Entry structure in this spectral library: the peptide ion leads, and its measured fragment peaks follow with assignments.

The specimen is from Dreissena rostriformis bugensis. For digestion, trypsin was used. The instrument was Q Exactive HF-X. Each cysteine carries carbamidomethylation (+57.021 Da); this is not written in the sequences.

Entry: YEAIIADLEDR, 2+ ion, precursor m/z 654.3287
293.113/100.0 b2
831.420/97.0 y7
136.076/95.9 imm Y
364.150/79.0 b3
718.336/66.9 y6
120.081/62.1
1015.542/60.6 y9
265.118/58.2 a2
219.150/57.8
159.092/56.4
175.119/43.6 y1
532.273/41.6 y4
129.102/37.5
944.503/33.7 y8
690.402/31.2
968.508/26.9
591.335/26.7
855.422/26.5
247.144/25.7
157.134/24.7 AI-CO internal
110.071/21.3
675.362/20.3
661.334/19.9
147.113/19.7
647.297/19.7 y5
1060.588/19.4
130.065/17.8
576.298/17.8
170.060/16.7
660.330/16.6
242.149/16.4
234.145/15.9
185.129/14.9 AI internal
240.098/14.8
132.081/14.0
803.493/13.9
740.396/13.8
474.250/13.6
290.147/13.3 y2
490.288/13.0
249.158/12.5
873.408/12.0
477.233/12.0 b4
463.215/11.5
249.124/11.3
258.107/11.1
931.546/10.8
449.238/10.4 a4
201.123/10.3
276.155/9.5
130.086/8.7
228.134/8.6
804.481/8.4
1124.583/8.2
277.118/8.2
914.514/7.7
258.144/7.7
213.088/7.5
1144.581/7.4 y10
1106.585/7.4
349.172/7.3
102.055/7.2 imm E
902.488/7.2
202.086/7.2
ID confidence: firm, 99%

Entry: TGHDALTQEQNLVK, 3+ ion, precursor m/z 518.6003
129.102/100.0 y1-H2O
147.113/82.0 y1
110.071/70.6 imm H
120.081/66.6
482.198/65.4 b5
678.310/57.5 b7-H2O
595.284/55.2 b6
130.086/52.8 y1-NH3
175.119/41.7
730.407/38.6 y6
215.139/36.2
284.147/34.4
745.392/33.0
101.071/31.5 imm Q
433.230/30.7
596.278/30.7
136.076/26.8
201.124/26.4
411.163/24.5 b4
102.055/23.0 imm E
631.350/22.7
246.181/21.4 y2
841.446/20.9 y7-NH3
768.394/19.5
483.192/19.2
577.274/18.6 b6-H2O
339.660/17.9 b7-H2O(2+)
354.138/17.7
500.266/17.6
581.249/17.4
390.209/17.1
589.837/16.9
461.741/16.8
243.133/16.6
601.365/16.5 y5
348.177/16.3
299.062/16.2
425.263/16.2
183.113/16.0
655.357/15.2
567.289/15.0 a6
812.406/14.8
584.343/14.6 y5-NH3
232.140/14.5
731.419/14.2
494.232/14.0
524.331/13.9
104.053/13.7
185.165/13.5
464.185/13.3 b5-H2O
473.311/13.0 y4
197.128/12.8
260.197/12.7
213.086/12.6
253.094/12.4
858.476/12.2 y7
474.239/12.2
129.066/12.0
296.134/12.0 b3
243.107/11.9
510.247/11.9
490.273/11.6
653.365/11.6
501.239/11.5
ID confidence: firm, 99%

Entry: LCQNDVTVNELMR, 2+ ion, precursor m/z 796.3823
862.443/100.0 y7
1190.582/51.5 y10
961.513/44.5 y8
274.122/38.7 b2
662.327/35.7 y5
1076.538/35.4 y9
131.118/34.9
1318.643/34.9 y11
175.119/27.8 y1
761.396/27.2 y6
1301.616/20.6 y11-NH3
289.098/15.8 CQ internal
129.102/15.4
101.071/15.1 imm Q
136.076/15.1
133.043/13.8 imm C(cam)
120.081/13.8
257.095/13.6
419.241/13.5 y3
110.071/13.3
246.127/13.1 a2
518.163/10.5 CQND internal
306.159/9.0 y2
650.814/8.8 y11-H2O(2+)
358.133/8.5 QND internal
501.138/8.2
548.286/8.1 y4
157.133/7.4
178.064/7.4
341.106/6.9
340.123/6.6
683.379/6.3
243.108/6.2 QN internal
1173.552/6.1 y10-NH3
645.309/5.9
185.164/5.9
1300.639/5.8 y11-H2O
523.209/5.8
226.118/5.6
226.082/5.6
917.481/5.5
412.182/5.4
731.332/5.4 y12-NH3(2+)
214.610/5.3
1112.526/5.3
410.435/5.2
183.112/5.1
651.330/5.0
210.025/5.0
173.127/5.0
186.086/4.9
215.139/4.9
614.222/4.7 b5-NH3
248.124/4.7
1156.508/4.7
572.214/4.6
147.113/4.5
198.088/4.4
846.412/4.2
147.076/4.2
272.069/4.2
211.144/4.2
755.340/4.2
948.453/4.1
ID confidence: firm, 99%

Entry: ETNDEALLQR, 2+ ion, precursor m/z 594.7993
455.753/100.0
813.447/39.3
407.227/37.0
136.076/29.0
129.102/26.8
910.497/25.1
175.119/19.9 y1
171.113/19.1
600.383/18.7 y5
917.449/17.3
416.262/14.9 y3
147.113/14.4
110.072/14.0
459.229/13.9
529.348/13.7 y4
844.445/12.6 y7
251.103/12.5
545.342/12.3
432.258/11.6
201.123/10.9
729.428/10.6 y6
958.506/10.3 y8
233.092/10.2
279.098/10.1
588.337/9.8
143.118/9.7
333.188/9.5
185.092/9.2
716.397/8.8
820.393/8.3
749.354/8.3
130.086/8.0
303.179/7.4 y2
635.347/7.2
173.129/7.0
226.118/6.7
682.395/6.6
764.392/6.4
880.365/6.4
215.139/6.3
101.072/6.3 imm Q
187.143/6.2
213.088/6.2 b2-H2O
217.082/6.0
102.055/6.0 a1
120.081/5.9
449.236/5.8
197.128/5.7
442.158/5.7 b4-H2O
507.292/5.6
169.133/5.6
272.161/5.3
486.248/5.2
203.102/5.1 a2
971.487/5.0
769.429/4.8
341.703/4.8
207.113/4.7
173.092/4.6
283.140/4.5
856.451/4.4
276.156/4.3
961.453/4.3
141.102/4.2
ID confidence: firm, 99%

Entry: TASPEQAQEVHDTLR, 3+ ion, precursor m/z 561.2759
136.076/100.0
173.092/62.8 b2
844.491/48.1
871.501/45.0
630.395/44.9
175.119/41.4 y1
129.102/39.2
223.156/34.7
145.097/34.3 a2
958.531/24.8
729.461/23.7
393.140/23.0
110.072/23.0 imm H
476.726/22.2
515.366/22.0
251.150/20.8
159.113/20.3
641.335/19.3 y5
278.115/18.6
364.233/17.9
147.113/17.7
201.088/17.4
101.071/17.3 imm Q
553.283/17.0
233.092/16.8
227.103/15.8
199.108/14.2
240.098/13.8
102.055/13.8 imm E
187.108/13.5
173.129/13.4
740.398/13.2 y6
855.394/12.9
474.903/12.7 y12(3+)
258.109/12.5
1068.538/12.5 y9
640.277/12.4
576.278/12.4
864.466/12.2
590.294/11.5 y10-NH3(2+)
504.281/11.1 y4
869.446/10.8 y7
582.336/10.8
389.249/10.5 y3
202.082/10.3
896.557/10.3
155.081/9.8 b2-H2O
213.087/9.6
493.246/9.2
303.214/9.2
689.364/9.2
997.508/8.9 y8
130.087/8.9
332.145/8.9
129.066/8.7
558.329/8.7
127.087/8.7
355.160/8.6 PEQ internal
171.113/8.5
447.187/8.4
1009.473/8.0
185.093/7.9
479.769/7.8
353.183/7.8
ID confidence: firm, 99%

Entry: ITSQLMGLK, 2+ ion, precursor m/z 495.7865
120.081/100.0
129.102/90.2 y1-H2O
776.432/77.1 y7
187.144/70.7 a2
877.480/61.8 y8
136.076/53.4
147.113/42.1 y1
448.258/35.7 y4
233.165/35.4
561.347/33.9 y5
215.139/32.7 b2
274.120/32.3
142.123/30.6
317.218/30.4 y3
731.320/25.9
216.098/24.4
175.119/24.4
261.157/23.2
110.072/21.9
310.177/21.2
130.086/19.3 y1-NH3
981.573/19.3
185.164/19.1
329.182/18.8 SQL internal
422.155/16.6
689.392/16.6
302.113/16.6
197.128/16.0 b2-H2O
430.230/15.2 b4
201.123/14.6
102.055/13.5
293.112/13.2
672.379/12.5 y6-NH3
104.053/12.4 imm M
101.071/12.2 imm Q
778.379/12.2
590.310/11.8
210.025/11.2
169.133/11.0
152.107/10.7
249.160/10.6
302.154/10.2 LMG internal
200.140/9.8
651.346/9.7
173.129/9.5
143.045/9.2
213.942/9.2
749.362/8.8
130.066/8.7
185.092/8.7
213.088/8.7
259.093/8.7
129.066/8.2
504.278/8.1
277.154/8.1
421.213/7.8
187.087/7.8
780.389/7.7
219.133/7.6
284.104/7.6
189.087/7.6
859.462/7.4 y8-H2O
265.118/7.4
159.091/7.4
ID confidence: firm, 99%